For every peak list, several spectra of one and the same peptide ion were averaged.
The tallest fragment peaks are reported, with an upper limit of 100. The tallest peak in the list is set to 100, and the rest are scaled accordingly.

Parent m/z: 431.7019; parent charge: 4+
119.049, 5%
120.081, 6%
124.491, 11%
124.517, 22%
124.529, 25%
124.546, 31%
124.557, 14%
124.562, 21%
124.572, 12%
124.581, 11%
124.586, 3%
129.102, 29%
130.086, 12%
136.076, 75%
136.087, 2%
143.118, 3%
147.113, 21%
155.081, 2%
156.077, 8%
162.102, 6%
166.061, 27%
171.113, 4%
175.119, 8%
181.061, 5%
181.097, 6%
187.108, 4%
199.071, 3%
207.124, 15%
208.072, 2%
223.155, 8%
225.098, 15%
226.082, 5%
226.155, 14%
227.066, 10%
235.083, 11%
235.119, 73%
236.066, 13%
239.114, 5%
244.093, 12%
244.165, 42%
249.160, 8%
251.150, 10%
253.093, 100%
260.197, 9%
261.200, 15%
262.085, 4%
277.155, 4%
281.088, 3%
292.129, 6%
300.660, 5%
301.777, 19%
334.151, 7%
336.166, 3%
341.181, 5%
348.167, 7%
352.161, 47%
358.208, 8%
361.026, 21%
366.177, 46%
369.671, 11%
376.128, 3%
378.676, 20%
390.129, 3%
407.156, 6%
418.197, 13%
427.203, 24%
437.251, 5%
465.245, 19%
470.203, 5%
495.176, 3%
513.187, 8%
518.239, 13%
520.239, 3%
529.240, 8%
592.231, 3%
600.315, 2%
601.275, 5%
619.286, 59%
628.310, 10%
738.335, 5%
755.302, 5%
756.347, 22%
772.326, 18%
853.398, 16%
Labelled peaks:
* 147.113 = y1
* 244.165 = y2
* 358.208 = y3
* 518.239 = y4
* 619.286 = y5
* 853.398 = y7
* 427.203 = y7++
* 352.161 = b3
* 465.245 = b4
* 628.310 = b5
* 129.102 = y1-H2O
* 130.086 = y1-NH3
* 226.155 = y2-H2O
* 341.181 = y3-NH3
* 601.275 = y5-H2O
* 418.197 = y7-H2O++
* 334.151 = b3-H2O
* 187.108 = a2
* 437.251 = a4
* 600.315 = a5
* 336.166 = internal PHT
* 366.177 = internal DHI
* 376.128 = internal TC(cam)N
* 407.156 = internal YQD
* 513.187 = internal HTC(cam)N
* 520.239 = internal IYQD
* 529.240 = internal DHIY
* 136.076 = Imm-Y
Matches:
* VDHIYQDPHTC(cam)NPK | 0.99
Modified residues: carbamidomethylation on C11; Cleavages seen: 9 of 13; From protein: GDP-mannose 4,6-dehydratase (gmd, P0AC88); Residues: 44-57; Organism: Escherichia coli

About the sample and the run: organism=Escherichia coli. Peptide fragmentation: HCD.